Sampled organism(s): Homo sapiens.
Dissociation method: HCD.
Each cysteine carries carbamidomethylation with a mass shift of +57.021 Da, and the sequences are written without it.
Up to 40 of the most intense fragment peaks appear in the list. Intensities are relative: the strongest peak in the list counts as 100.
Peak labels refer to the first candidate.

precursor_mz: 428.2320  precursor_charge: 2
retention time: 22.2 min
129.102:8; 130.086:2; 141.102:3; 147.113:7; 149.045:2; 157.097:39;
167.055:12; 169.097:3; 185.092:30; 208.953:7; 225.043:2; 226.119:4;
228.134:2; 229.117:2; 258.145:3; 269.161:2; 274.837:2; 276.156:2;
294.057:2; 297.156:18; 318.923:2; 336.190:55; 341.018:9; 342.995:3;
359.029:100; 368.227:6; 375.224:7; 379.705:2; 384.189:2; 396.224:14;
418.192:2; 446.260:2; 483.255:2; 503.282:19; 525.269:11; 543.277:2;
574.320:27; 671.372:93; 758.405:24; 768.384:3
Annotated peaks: 671.372 y7, 336.190 y7(2+), 157.097 a2, 185.092 b2, 574.320 y6, 758.405 y8, 503.282 y5, 297.156 internal-PAGA, 396.224 internal-PAGAV, 525.269 internal-PAGAVE, 129.102 y1-18, 147.113 y1, 375.224 y3, 226.119 internal-PAG, 141.102 internal-PA-28, 169.097 internal-PA, 258.145 y2-18, 379.705 y8(2+), 130.086 y1-17, 276.156 y2, 446.260 y4, 228.134 internal-GAV, 229.117 internal-VE
Plausible peptides:
1. PSPAGAVEK (confidence 99%)
Modified residues: none | Formula: C37H62N10O13 | Theoretical neutral mass: 854.4498 Da | Precursor mass error: -0.4 ppm | Explained intensity: 70% | Protein: Killer cell lectin-like receptor subfamily G member 2 (KLRG2, A4D1S0) | Location: 48-56 | Precursor neutral mass: 854.449 Da